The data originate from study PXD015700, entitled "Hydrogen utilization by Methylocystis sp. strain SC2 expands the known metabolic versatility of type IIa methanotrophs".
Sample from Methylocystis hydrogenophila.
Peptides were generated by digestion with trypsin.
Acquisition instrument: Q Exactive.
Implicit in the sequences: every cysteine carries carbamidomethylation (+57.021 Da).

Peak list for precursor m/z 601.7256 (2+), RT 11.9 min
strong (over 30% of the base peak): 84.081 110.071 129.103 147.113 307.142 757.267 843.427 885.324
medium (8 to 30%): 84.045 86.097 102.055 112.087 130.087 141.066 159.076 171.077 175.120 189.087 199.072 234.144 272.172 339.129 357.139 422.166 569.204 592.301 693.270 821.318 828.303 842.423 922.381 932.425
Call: ESTGAGMM[Oxidation]DCK
Match probability: 90%
Also possible: ESTGAGM[Oxidation]MDCK - 5%
Elemental formula: C44H75N13O20S3 | Monoisotopic mass: 1201.4413 Da | Precursor mass error: -3.9 ppm | Explained intensity: 68% | Cleavages seen: 7 of 10 | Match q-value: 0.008 | Observed mass: 1201.437 Da | Order not fixed by the main ion series: E1-T3, G6-M7
Labelled peaks (best match): [(147.113, "y1 +K"), (307.142, "y2 +C"), (422.166, "y3 +D"), (569.204, "y4 +M[Oxidation]"), (757.267, "y6 +GM"), (828.303, "y7 +A"), (885.324, "y8 +G"), (129.103, "y1-H2O"), (130.087, "y1-NH3"), (693.270, "y6-CH4SO"), (199.072, "b2-H2O"), (357.139, "b4-H2O"), (102.055, "a1"), (189.087, "a2"), (141.066, "int TG-H2O"), (159.076, "int TG"), (84.045, "imm E-H2O"), (84.081, "imm K-NH3")]